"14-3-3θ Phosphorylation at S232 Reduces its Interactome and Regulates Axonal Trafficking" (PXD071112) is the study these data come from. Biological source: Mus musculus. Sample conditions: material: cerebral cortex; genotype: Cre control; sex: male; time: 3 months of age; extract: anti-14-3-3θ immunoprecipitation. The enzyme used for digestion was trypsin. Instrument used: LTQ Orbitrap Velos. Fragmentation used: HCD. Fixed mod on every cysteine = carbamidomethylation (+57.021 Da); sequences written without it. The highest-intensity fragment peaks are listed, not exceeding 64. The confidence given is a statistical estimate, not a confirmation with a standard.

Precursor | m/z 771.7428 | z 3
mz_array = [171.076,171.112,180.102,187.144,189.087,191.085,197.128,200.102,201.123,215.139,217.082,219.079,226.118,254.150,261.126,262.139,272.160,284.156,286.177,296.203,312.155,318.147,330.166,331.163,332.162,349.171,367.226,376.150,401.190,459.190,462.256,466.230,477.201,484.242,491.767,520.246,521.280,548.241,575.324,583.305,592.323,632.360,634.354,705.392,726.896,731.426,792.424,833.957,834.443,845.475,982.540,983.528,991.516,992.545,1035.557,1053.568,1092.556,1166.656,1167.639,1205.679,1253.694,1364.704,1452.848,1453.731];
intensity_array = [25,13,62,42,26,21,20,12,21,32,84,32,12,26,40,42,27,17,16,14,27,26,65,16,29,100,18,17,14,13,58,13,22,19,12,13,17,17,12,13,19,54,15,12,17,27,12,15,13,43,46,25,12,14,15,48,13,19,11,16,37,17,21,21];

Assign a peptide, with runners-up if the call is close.
TDLM[+15.9949]AVTLAQSLAHNVGIISDK
Conf.: secure, 99%

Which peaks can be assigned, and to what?
171.112 internal-AV, 187.144 internal-TL-CO, 189.087 a2, 191.085 internal-M[+15.9949]A-CO, 197.128 internal-TL-H2O, 200.102 internal-AQ, 201.123 internal-VT, 215.139 internal-TL, 217.082 b2, 219.079 internal-M[+15.9949]A, 254.150 internal-AVT-H2O, 261.126 internal-LM[+15.9949], 262.139 y2, 272.160 internal-AVT, 286.177 internal-TLA, 312.155 b3-H2O, 318.147 internal-M[+15.9949]AV, 330.166 b3, 331.163 y3-H2O, 332.162 internal-LM[+15.9949]A, 349.171 y3, 459.190 b4-H2O, 462.256 y4, 477.201 b4, 484.242 b5-CH4SO, 491.767 y9²⁺, 520.246 a5, 548.241 b5, 575.324 y11-NH3²⁺, 583.305 b6-CH4SO, 632.360 y6, 726.896 y14²⁺, 731.426 y7, 833.957 y16²⁺, 845.475 y8, 982.540 y9, 983.528 y19-H2O²⁺, 992.545 y19²⁺, 1035.557 y10-H2O, 1053.568 y10, 1166.656 y11, 1253.694 y12, 1364.704 y13-NH3

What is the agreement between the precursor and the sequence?
Theoretical m/z = 771.7421, thus error = +0.9 ppm.

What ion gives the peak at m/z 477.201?
mz=477.201; ion=b4; description=the first 4 residues (TDLM), charge 1+

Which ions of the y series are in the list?
y2, y3, y4, y6, y7, y8, y9, y10, y11, y12, y14, y16 and y19.